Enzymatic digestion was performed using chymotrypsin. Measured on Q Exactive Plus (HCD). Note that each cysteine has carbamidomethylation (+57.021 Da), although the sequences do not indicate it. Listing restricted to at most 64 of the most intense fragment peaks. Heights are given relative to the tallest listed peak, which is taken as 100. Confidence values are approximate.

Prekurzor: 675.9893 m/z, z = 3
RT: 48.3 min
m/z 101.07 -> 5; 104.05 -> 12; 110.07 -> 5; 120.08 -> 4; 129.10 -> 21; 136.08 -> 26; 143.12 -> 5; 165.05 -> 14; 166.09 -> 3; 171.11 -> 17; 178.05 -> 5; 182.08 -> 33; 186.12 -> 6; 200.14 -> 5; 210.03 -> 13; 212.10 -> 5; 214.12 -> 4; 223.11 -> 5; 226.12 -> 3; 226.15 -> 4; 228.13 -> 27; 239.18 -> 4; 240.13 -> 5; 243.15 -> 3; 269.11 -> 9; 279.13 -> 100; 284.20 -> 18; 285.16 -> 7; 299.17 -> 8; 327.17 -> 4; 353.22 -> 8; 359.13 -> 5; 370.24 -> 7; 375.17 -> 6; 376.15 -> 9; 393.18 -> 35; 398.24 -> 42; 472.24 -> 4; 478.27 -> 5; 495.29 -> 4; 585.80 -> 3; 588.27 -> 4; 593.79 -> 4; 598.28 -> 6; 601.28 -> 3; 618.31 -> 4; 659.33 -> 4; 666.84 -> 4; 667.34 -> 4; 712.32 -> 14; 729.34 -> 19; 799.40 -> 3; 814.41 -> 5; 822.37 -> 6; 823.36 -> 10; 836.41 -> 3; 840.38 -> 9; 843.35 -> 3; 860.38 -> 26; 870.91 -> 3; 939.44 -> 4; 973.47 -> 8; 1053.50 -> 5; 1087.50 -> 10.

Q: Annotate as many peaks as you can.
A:
  101.07 imm(Q)
  104.05 imm(M)
  136.08 imm(Y)
  182.08 y1
  240.13 b2-H2O
  269.11 y2
  472.24 b4
  593.79 b10^2+
  598.28 y5
  601.28 b5
  712.32 y6
  729.34 b6
  822.37 y7-H2O
  823.36 y7-NH3
  840.38 y7
  843.35 b7-NH3
  860.38 b7
  870.91 b15-NH3^2+
  939.44 y8
  973.47 b8
  1053.50 y9
  1087.50 b9

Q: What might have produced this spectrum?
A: KEVDEQMLNVQNKNSSY
Probability: 99%